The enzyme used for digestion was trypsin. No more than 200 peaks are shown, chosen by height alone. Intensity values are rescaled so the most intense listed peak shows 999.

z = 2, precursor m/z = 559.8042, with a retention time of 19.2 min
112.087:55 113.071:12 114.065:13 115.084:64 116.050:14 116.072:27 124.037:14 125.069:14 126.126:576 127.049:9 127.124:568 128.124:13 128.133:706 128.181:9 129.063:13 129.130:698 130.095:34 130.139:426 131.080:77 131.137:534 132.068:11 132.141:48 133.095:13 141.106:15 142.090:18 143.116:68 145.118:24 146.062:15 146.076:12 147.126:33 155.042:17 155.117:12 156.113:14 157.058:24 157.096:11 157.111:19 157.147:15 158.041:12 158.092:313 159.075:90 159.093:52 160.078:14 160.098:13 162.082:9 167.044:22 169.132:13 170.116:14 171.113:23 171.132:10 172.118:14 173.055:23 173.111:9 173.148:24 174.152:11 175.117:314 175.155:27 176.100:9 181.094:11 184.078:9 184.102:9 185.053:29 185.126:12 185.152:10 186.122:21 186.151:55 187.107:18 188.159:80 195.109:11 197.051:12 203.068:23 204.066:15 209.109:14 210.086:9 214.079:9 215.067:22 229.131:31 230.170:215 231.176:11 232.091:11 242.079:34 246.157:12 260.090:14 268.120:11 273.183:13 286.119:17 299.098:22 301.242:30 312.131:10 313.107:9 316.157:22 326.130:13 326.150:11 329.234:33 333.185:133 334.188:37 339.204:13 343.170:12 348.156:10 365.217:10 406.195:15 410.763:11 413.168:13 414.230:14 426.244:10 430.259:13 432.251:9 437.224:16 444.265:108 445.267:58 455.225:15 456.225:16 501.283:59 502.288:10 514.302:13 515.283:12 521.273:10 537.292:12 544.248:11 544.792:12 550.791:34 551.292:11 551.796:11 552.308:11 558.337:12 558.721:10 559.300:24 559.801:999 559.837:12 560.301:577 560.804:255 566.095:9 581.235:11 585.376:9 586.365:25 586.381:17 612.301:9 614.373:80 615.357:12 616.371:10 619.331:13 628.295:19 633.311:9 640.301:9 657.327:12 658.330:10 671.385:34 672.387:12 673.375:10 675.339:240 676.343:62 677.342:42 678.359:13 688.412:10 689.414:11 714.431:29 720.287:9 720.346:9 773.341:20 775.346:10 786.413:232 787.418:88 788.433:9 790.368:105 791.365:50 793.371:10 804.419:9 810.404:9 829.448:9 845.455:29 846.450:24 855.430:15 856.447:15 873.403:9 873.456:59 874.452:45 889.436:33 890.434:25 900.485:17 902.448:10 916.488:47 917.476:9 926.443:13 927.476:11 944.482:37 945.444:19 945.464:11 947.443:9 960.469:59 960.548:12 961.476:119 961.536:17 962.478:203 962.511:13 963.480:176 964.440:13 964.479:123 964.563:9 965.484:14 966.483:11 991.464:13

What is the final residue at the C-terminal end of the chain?
Arginine, written R.

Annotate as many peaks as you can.
- imm R-NH3, 112.087
- reporter ion, 126.126
- reporter ion, 127.124
- reporter ion, 128.124
- reporter ion, 128.133
- reporter ion, 129.130
- reporter ion, 130.139
- int(SA-CO), 131.080
- reporter ion, 131.137
- reporter ion 13C, 132.141
- int(GL-CO), 143.116
- y1-NH3, 158.092
- int(SA), 159.075
- int(SA) 13C, 160.078
- int(GL), 171.113
- int(DG), 173.055
- y1, 175.117
- y2-NH3, 229.131
- tag ion, 230.170
- tag ion 13C, 231.176
- y2, 246.157
- a1, 301.242
- y3-NH3, 316.157
- b1, 329.234
- y3, 333.185
- y3 13C, 334.188
- b2-H2O, 426.244
- b2, 444.265
- b2 13C, 445.267
- b3, 501.283
- b3 13C, 502.288
- parent-H2O^2+, 550.791
- parent-H2O^2+ 13C, 551.292
- parent-H2O^2+ 13C2, 551.796
- parent^2+, 559.801
- parent^2+ 13C, 560.301
- parent^2+ 13C2, 560.804
- b4, 614.373
- y7-H2O, 657.327
- y7-H2O 13C, 658.330
- b5, 671.385
- b5 13C, 672.387
- y7, 675.339
- y7 13C, 676.343
- y7 13C2, 677.342
- y8-NH3, 773.341
- b6, 786.413
- b6 13C, 787.418
- y8, 790.368
- y8 13C, 791.365
- a7, 845.455
- b7-H2O, 855.430
- b7, 873.456
- b7 13C, 874.452
- a8, 916.488
- b8, 944.482

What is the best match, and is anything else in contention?
1. (tmt)-VDGLGDSAR, 99%

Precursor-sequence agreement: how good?
The computed m/z is 559.8038; the error is therefore +0.7 ppm.